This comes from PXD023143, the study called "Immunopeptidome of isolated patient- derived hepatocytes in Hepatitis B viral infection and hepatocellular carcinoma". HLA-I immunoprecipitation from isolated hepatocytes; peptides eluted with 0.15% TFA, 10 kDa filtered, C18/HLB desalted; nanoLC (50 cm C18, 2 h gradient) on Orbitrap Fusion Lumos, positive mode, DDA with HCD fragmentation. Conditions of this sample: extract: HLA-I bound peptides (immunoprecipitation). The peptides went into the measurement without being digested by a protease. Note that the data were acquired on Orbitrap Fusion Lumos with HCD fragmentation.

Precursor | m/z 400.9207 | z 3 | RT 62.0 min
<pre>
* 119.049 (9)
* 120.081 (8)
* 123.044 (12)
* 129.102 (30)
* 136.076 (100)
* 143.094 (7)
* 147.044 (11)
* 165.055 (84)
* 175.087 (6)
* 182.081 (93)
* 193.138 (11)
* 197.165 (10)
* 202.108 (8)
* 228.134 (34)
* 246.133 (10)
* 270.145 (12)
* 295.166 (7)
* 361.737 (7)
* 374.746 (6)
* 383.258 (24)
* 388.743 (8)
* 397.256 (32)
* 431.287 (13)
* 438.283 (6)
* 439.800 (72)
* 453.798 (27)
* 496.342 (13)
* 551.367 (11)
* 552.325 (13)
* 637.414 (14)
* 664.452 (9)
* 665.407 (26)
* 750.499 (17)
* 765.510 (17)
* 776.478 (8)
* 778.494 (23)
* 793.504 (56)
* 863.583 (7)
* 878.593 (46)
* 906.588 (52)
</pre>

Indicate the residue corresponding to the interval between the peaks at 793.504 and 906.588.
Measured gap 113.084 versus residue mass 113.084: a match to leucine or isoleucine (L/I).

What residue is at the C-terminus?
Y, that is, tyrosine.

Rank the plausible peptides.
KLNPRLAILY
Probability correct: 0.99
Could also be: none close

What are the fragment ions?
136.076 imm(Y), 182.081 y1, 793.504 b7, 906.588 b8, 878.593 a8, 228.134 internal LN, 397.256 b7^2+, 453.798 b8^2+, 765.510 a7, 551.367 internal PRLAI, 664.452 internal PRLAIL, 388.743 b7-17^2+, 776.478 b7-17, 361.737 b6^2+, 295.166 y2, 438.283 internal PRLA

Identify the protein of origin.
Putative protein FAM10A4 (ST13P4, Q8IZP2), residues 138 to 147 (shared; other genes: 2).

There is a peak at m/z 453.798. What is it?
m/z 453.798, ion b8^2+, the first 8 residues (KLNPRLAI), charge 2+.

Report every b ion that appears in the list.
b6, b7 and b8.